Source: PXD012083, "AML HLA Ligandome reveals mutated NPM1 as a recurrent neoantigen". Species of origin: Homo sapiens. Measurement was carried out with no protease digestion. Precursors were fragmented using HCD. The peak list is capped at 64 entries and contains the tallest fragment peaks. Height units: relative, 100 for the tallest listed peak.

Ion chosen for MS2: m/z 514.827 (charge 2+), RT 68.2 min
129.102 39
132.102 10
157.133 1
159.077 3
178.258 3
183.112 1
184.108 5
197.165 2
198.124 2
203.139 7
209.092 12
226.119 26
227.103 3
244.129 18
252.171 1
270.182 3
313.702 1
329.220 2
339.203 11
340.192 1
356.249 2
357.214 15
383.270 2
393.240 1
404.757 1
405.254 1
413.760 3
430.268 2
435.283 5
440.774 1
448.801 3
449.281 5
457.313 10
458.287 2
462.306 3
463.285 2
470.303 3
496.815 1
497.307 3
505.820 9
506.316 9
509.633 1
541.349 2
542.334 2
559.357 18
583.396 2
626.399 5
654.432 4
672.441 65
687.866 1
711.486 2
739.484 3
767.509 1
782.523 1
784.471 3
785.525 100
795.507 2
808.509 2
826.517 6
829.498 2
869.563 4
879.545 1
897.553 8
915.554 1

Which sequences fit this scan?
* DKLIRISAL [99%]

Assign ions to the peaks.
m/z 132.102: y1
m/z 159.077: SA internal
m/z 203.139: y2
m/z 226.119: b2-H2O
m/z 227.103: b2-NH3
m/z 244.129: b2
m/z 313.702: b5^2
m/z 329.220: a3
m/z 339.203: b3-H2O
m/z 357.214: b3
m/z 404.757: b7-H2O^2
m/z 405.254: b7-H2O^2 13C
m/z 413.760: b7^2
m/z 448.801: y8-NH3^2
m/z 449.281: b8^2
m/z 457.313: y8^2
m/z 470.303: b4
m/z 505.820: prec-H2O^2
m/z 506.316: prec-NH3^2
m/z 541.349: y5-H2O
m/z 542.334: y5-NH3
m/z 559.357: y5
m/z 626.399: b5
m/z 654.432: y6-H2O
m/z 672.441: y6
m/z 711.486: a6
m/z 739.484: b6
m/z 767.509: y7-H2O
m/z 785.525: y7
m/z 808.509: b7-H2O
m/z 826.517: b7
m/z 869.563: a8
m/z 879.545: b8-H2O
m/z 897.553: b8

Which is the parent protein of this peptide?
Protein-glutamine gamma-glutamyltransferase 5 (TGM5, O43548), residues 591 to 599.

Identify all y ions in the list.
y1, y2, y5, y6, y7 and y8.

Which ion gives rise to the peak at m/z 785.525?
Ion y7 is the peak at m/z 785.525: the last 7 residues (LIRISAL), charge 1+.